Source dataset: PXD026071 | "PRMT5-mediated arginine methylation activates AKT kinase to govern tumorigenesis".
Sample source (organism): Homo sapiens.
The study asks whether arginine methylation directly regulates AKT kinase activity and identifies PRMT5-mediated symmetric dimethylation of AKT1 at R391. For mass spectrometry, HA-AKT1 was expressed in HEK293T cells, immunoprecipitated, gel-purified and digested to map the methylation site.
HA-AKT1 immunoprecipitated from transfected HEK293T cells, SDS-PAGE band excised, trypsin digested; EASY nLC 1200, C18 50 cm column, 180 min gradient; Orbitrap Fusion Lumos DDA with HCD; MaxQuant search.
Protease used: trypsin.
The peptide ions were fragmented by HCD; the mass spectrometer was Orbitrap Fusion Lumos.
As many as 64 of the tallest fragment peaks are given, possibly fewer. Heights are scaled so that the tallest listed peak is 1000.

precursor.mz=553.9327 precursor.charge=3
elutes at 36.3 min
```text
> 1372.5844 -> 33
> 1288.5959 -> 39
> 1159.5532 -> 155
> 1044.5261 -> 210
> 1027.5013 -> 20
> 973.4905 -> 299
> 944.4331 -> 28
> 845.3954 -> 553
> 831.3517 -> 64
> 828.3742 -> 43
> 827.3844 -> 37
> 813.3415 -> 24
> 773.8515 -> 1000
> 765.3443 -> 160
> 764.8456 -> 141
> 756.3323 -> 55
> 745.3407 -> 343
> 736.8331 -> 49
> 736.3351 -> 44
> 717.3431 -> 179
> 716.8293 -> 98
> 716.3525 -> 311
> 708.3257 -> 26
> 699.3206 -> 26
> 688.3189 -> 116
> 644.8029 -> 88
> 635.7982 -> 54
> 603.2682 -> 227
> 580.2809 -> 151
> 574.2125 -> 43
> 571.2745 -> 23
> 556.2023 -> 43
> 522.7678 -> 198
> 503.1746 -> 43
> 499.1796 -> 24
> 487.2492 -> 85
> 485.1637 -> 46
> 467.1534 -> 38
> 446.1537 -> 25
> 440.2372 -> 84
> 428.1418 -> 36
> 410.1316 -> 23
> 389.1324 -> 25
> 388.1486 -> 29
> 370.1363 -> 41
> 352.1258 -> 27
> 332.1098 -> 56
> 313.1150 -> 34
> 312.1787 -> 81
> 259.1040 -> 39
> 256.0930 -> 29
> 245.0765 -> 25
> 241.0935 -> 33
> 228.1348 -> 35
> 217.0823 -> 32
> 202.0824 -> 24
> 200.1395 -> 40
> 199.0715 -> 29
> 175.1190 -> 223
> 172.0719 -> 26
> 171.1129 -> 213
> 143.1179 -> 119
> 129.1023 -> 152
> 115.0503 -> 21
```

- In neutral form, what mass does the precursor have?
  1658.776 Da; that is (m/z − 1.00728) times 3.

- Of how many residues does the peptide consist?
  It contains 15 residues.

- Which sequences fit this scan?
  LGGGSEDAKEIM(diox)QHR - 90%

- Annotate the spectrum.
  - int. GG, 115.0503
- a2, 143.1179
- b2, 171.1129
- int. GGG, 172.0719
- y1, 175.1190
- int. SE-H2O, 199.0715
- a3, 200.1395
- int. GGS, 202.0824
- int. SE, 217.0823
- b3, 228.1348
- int. ED, 245.0765
- int. GGGS, 259.1040
- y2, 312.1787
- int. SED, 332.1098
- int. GSED, 389.1324
- y3, 440.2372
- y7^2+, 487.2492
- y8^2+, 522.7678
- y9-H2O^2+, 571.2745
- y9^2+, 580.2809
- y4, 603.2682
- y10-H2O^2+, 635.7982
- y10^2+, 644.8029
- y11^2+, 688.3189
- y5-NH3, 699.3206
- y5, 716.3525
- y12^2+, 716.8293
- y13-H2O^2+, 736.3351
- y13-NH3^2+, 736.8331
- y13^2+, 745.3407
- y14-H2O^2+, 764.8456
- y14-NH3^2+, 765.3443
- y14^2+, 773.8515
- y6-H2O, 827.3844
- y6-NH3, 828.3742
- y6, 845.3954
- b10, 944.4331
- y7, 973.4905
- y8-NH3, 1027.5013
- y8, 1044.5261
- y9, 1159.5532
- y10, 1288.5959

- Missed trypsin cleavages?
  1, namely after K9.

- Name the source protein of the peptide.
  RAC-alpha serine/threonine-protein kinase (AKT1, P31749), residues 392 to 406.